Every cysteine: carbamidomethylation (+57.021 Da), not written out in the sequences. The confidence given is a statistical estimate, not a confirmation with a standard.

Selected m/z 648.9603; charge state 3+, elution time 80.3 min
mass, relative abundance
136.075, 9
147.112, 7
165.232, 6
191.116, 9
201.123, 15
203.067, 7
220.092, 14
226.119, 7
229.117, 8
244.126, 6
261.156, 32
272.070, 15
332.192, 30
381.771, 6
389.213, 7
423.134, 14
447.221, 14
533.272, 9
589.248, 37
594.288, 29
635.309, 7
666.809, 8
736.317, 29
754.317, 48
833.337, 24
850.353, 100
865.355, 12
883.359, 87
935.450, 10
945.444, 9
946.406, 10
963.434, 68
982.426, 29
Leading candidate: KTEDDFNIVECFDANK
Confidence: 99%
Could also be: none
Modifications: only the fixed ones
Molecular formula: C83H125N21O31S
Error: +1.0 ppm
Species: Bacillus subtilis
Measured neutral mass: 1943.859 Da
Order taken from the database: K1-D5
Labelled peaks: 850.353: b7 | 883.359: y7 | 963.434: b8 | 754.317: y6 | 589.248: b5 | 261.156: y2 | 332.192: y3 | 982.426: y8 | 594.288: y5 | 736.317: b6 | 833.337: b7-17 | 201.123: int(VE-28) | 423.134: int(CFD) | 447.221: y4 | 865.355: y7-18 | 935.450: a8 | 946.406: b8-17 | 945.444: b8-18 | 229.117: int(VE) | 147.112: y1 | 244.126: y2-17

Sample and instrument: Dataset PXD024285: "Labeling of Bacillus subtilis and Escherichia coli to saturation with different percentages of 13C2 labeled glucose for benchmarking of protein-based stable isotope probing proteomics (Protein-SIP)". The study's record names Escherichia coli and Bacillus subtilis subsp. subtilis 6051-HGW. Sample details: strain: ATCC 6051; material: cells; medium: Bacillus minimal medium with glucose; treatment: glucose-2-13C labeling; dose: 0% 13C2 glucose (natural abundance). The protease here was trypsin. Setup: Q Exactive Plus, HCD.